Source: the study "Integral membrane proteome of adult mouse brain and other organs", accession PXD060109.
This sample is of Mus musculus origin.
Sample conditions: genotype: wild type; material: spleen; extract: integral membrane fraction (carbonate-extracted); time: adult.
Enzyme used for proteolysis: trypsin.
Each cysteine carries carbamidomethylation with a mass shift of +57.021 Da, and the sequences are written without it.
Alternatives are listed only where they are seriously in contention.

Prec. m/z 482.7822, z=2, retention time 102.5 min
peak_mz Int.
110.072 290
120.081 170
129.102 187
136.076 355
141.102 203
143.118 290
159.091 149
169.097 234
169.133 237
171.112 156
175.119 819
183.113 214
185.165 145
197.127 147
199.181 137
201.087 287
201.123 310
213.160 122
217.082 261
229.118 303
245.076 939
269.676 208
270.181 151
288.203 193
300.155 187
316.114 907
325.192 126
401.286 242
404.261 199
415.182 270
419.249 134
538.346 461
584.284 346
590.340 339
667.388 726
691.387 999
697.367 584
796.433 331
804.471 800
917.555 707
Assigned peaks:
* 175.119 = y1
* 288.203 = y2
* 401.286 = y3
* 538.346 = y4
* 269.676 = y4++
* 667.388 = y5
* 419.249 = y7++
* 325.192 = y5-H2O++
* 270.181 = a3
* 300.155 = internal GIE
* 110.072 = immonium H
Assignment: [+27.9949]-VGIEHLLR
Confidence: 0.90
Not ruled out: -
Precursor mass error: -0.3 ppm; Share of listed intensity explained: 26%; Bond coverage: 6 of 7; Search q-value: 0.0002; Species: Mus musculus; Order taken from the database: G2-I3